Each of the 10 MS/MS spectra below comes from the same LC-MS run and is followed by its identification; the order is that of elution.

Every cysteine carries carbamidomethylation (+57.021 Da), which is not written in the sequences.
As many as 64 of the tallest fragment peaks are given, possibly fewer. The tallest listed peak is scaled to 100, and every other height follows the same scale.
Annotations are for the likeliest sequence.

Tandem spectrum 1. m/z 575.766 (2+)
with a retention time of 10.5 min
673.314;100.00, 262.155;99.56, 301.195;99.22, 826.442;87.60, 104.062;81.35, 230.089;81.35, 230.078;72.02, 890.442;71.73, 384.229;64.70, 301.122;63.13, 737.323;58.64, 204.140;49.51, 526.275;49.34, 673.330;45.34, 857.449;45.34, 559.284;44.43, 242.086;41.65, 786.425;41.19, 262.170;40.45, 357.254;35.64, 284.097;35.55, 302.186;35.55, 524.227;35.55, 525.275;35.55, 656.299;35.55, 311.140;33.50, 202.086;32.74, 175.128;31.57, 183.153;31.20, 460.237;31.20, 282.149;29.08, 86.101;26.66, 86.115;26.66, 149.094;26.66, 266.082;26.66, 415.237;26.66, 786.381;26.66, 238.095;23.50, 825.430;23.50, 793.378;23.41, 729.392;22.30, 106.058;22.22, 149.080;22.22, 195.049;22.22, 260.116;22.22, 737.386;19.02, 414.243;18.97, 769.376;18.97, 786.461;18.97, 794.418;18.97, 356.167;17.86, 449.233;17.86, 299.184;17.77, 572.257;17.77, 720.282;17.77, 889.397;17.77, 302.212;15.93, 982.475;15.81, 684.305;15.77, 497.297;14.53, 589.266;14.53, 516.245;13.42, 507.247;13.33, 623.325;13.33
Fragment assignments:
ion	m/z
a2	202.09
b2	230.08
y2	262.16
y5-CH4SO	559.28
y6-CH4SO	673.33
y6	737.32
y8-CH4SO	857.45
Candidate peptides:
1. NDAINVM(+15.99)DSR - strong, 90%
Modified residues: oxidation on M7
Bonds covered: 3 of 9

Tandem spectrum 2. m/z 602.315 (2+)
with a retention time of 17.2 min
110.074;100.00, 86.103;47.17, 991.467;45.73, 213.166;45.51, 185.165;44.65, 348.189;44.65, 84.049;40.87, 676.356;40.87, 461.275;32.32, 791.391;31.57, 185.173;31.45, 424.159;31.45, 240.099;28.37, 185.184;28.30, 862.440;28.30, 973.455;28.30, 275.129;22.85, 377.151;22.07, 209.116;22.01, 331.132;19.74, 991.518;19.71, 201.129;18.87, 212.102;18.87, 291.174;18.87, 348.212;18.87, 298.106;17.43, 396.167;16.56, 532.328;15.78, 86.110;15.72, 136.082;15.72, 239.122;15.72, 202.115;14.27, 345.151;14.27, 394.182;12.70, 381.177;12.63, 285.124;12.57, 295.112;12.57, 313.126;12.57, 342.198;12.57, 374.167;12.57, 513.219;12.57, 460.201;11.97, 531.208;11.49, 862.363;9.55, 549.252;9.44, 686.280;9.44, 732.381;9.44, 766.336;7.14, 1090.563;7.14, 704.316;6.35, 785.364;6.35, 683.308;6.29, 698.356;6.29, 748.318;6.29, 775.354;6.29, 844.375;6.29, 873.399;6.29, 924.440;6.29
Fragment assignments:
ion	m/z
a2	185.17
b3	342.20
y4	348.19
y5	461.28
y8	676.36
y9	791.39
y10	862.44
y11-H2O	973.46
y11	991.47
Candidate peptides:
1. IVEADSGAIGGSK - very strong, 99%
Modified residues: none
Bonds covered: 6 of 12

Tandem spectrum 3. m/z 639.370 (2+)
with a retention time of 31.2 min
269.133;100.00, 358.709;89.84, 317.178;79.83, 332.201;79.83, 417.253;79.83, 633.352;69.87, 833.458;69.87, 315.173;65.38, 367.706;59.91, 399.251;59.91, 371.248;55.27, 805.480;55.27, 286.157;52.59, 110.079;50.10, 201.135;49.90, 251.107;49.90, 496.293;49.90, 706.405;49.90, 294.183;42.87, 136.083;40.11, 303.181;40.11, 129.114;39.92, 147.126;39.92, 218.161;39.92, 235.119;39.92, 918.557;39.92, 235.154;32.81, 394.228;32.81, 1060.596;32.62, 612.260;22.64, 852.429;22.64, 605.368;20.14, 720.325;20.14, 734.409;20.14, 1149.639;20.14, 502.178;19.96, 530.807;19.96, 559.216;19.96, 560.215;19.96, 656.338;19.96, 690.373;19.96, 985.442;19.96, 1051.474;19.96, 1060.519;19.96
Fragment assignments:
ion	m/z
imm. R	129.11
b2	286.16
y3-NH3	315.17
b5 2+	317.18
y3	332.20
b6 2+	367.71
a3	371.25
b4	496.29
b9 2+	530.81
b5	633.35
a6	706.41
b6	734.41
a7	805.48
b7	833.46
b9	1060.60
Candidate peptides:
1. ERIPHTVLNAK - strong, 85%
2. something else - very weak, 15%
Modified residues: none
Bonds covered: 7 of 10

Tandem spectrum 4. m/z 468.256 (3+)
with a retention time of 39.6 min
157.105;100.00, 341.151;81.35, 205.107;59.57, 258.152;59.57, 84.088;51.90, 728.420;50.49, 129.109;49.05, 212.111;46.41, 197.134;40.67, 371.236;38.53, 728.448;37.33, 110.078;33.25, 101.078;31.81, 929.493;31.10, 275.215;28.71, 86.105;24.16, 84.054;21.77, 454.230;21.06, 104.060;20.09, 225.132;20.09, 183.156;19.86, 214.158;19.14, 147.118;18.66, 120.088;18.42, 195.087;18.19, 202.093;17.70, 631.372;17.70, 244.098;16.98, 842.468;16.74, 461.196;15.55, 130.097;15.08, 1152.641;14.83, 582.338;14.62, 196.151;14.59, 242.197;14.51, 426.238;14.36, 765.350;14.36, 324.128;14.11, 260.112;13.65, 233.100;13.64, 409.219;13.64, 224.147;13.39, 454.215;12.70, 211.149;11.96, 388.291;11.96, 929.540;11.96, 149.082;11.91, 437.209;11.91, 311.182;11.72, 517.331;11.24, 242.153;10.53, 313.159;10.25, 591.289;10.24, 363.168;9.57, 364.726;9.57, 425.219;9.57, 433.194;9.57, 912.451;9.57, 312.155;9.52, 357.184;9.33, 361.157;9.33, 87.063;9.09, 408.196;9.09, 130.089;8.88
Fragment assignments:
ion	m/z
b2	233.10
b3	361.16
y6 2+	364.73
y3	388.29
y4	517.33
y5	631.37
y6	728.42
y7	842.47
y8	929.49
y10-H2O	1152.64
Candidate peptides:
1. TMQLSNPNEIKK - strong, 90%
Modified residues: none
Bonds covered: 8 of 11

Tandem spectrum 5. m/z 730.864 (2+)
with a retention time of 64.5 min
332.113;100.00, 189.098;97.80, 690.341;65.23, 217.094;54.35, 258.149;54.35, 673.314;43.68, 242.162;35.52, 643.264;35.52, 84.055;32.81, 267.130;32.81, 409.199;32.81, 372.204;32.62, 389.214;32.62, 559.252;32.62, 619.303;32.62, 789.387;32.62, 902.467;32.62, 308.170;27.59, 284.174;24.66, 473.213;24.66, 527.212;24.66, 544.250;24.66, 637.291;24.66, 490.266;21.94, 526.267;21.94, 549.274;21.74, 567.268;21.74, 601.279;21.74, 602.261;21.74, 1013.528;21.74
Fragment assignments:
ion	m/z
y2-NH3	258.15
b3	332.11
y3	389.21
y4	490.27
y5	619.30
y6-NH3	673.31
y6	690.34
y9-NH3	1013.53
Candidate peptides:
1. SEDVQLVAETNQK - strong, 90%
Modified residues: none
Bonds covered: 5 of 12

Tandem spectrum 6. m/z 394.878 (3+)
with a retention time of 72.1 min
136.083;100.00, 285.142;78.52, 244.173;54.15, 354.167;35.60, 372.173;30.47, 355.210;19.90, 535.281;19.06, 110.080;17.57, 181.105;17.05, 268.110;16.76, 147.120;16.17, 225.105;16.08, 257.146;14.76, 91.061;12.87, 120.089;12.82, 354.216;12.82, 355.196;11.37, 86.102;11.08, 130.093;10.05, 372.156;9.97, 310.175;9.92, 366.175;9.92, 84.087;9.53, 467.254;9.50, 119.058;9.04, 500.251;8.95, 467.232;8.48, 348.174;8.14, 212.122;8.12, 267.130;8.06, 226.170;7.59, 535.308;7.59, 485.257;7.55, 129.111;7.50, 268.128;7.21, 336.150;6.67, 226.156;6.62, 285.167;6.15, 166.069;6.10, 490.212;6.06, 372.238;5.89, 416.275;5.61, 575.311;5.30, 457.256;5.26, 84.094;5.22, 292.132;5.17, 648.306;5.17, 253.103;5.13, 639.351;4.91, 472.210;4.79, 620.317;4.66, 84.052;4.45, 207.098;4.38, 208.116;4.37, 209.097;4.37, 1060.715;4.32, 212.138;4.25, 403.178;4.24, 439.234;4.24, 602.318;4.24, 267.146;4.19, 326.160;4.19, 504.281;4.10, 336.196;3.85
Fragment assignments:
ion	m/z
y2-H2O	226.16
y3-H2O	354.22
y3-NH3	355.20
b3	372.17
a4	457.26
b4-H2O	467.23
b4	485.26
y4	535.28
a5	620.32
b5	648.31
Candidate peptides:
1. FHSLYYQPK - strong, 85%
2. something else - very weak, 15%
Modified residues: none
Bonds covered: 3 of 8

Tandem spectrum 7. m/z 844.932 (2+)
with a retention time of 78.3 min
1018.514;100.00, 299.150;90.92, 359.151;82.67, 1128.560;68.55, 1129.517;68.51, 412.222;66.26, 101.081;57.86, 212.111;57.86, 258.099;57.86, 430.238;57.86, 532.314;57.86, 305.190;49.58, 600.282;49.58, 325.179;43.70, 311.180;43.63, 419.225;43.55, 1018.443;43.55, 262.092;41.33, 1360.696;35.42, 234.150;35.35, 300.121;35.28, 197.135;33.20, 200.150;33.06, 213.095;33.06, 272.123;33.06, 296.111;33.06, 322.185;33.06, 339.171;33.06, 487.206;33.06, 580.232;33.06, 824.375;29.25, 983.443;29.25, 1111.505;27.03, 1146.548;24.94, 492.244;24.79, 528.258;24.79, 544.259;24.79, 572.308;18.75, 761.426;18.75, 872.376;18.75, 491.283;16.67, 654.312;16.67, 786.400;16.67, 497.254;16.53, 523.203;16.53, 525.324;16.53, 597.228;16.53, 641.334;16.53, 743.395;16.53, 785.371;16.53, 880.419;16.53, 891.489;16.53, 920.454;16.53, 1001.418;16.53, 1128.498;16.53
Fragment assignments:
ion	m/z
y2	234.15
y3	305.19
b3-H2O	311.18
b4-H2O	412.22
y4	419.23
b4	430.24
y5	532.31
internal-PCTQL	600.28
y7-H2O	743.40
y7	761.43
y9	1018.51
y10-H2O	1128.56
y10-NH3	1129.52
y10	1146.55
y12	1360.70
Candidate peptides:
1. LSQTIQPCTQLNASK - strong, 90%
Modified residues: only the fixed ones
Bonds covered: 9 of 14

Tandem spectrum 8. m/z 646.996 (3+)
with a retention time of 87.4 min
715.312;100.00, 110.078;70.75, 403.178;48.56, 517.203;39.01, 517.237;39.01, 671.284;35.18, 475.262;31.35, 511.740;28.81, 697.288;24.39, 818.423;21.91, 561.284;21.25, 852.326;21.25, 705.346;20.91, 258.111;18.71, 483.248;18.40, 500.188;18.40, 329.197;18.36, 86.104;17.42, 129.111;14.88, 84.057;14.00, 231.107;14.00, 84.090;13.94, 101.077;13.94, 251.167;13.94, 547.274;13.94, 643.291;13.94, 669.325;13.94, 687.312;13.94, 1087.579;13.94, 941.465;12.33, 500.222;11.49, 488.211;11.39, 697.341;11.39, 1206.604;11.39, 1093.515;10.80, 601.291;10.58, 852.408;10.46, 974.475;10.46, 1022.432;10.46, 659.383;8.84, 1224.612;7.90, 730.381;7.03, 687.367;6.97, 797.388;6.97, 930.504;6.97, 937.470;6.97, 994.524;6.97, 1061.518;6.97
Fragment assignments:
ion	m/z
b3	403.18
b4-NH3	500.19
b9 2+	511.74
b10 2+	561.28
y6	705.35
b6	715.31
b14 2+	797.39
y7	818.42
b15-H2O 2+	852.41
y10	1087.58
Candidate peptides:
1. RMDNPTHLGVITEEQAK - strong, 90%
Modified residues: none
Bonds covered: 7 of 16

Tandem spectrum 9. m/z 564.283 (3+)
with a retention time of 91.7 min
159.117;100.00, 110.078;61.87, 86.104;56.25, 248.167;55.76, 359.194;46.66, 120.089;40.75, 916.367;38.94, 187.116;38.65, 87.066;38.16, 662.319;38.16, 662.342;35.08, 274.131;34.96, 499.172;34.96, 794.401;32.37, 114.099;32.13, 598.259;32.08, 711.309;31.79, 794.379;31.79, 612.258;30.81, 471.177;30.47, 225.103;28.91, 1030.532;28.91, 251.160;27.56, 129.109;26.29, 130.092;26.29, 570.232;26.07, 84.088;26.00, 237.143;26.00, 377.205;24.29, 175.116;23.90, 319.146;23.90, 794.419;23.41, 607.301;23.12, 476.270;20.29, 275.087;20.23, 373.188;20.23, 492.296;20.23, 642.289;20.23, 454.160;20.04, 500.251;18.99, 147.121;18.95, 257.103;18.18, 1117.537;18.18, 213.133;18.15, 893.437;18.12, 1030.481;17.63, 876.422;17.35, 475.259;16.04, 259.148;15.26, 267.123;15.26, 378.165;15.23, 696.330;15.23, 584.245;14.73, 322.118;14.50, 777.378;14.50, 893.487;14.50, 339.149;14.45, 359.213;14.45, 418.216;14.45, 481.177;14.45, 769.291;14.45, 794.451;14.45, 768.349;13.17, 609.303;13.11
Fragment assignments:
ion	m/z
y3-H2O	359.19
y3	377.21
y4	476.27
y11-H2O 2+	607.30
y12 2+	696.33
y7-NH3	777.38
y7	794.40
y8	893.49
y9	1030.53
Candidate peptides:
1. SVICNSHVGNFVETK - strong, 90%
Modified residues: only the fixed ones
Bonds covered: 6 of 14

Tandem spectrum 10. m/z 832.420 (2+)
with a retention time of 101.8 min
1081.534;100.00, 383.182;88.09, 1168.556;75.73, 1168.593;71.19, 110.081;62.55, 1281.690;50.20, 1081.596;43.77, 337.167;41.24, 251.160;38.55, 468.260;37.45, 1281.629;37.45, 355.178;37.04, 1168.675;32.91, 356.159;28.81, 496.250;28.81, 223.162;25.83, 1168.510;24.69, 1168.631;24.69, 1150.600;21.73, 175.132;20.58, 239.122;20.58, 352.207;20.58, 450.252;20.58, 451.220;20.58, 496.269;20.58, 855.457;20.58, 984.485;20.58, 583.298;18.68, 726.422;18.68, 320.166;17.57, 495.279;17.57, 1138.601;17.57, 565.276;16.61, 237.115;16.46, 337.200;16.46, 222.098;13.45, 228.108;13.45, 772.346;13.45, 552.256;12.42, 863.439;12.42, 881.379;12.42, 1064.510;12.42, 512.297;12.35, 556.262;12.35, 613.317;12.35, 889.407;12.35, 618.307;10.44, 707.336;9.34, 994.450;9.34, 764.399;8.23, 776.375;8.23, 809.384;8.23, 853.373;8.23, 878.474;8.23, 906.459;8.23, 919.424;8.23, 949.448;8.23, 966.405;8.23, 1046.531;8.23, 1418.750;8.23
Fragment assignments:
ion	m/z
a5	468.26
b5	496.25
y4	512.30
b6-H2O	565.28
y6	726.42
b8	809.38
y7	855.46
y10-H2O	1150.60
y10	1168.59
y11	1281.69
y12	1418.75
Candidate peptides:
1. SGTHLSPEEITHSIR - strong, 90%
Modified residues: none
Bonds covered: 6 of 14

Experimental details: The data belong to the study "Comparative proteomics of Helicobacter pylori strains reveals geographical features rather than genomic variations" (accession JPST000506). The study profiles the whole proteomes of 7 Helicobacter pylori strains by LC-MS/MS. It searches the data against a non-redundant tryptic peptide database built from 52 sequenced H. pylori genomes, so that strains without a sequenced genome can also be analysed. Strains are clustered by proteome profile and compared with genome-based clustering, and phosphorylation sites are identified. Conditions of this sample: organism: Helicobacter pylori. The protein sample was treated with trypsin for digestion.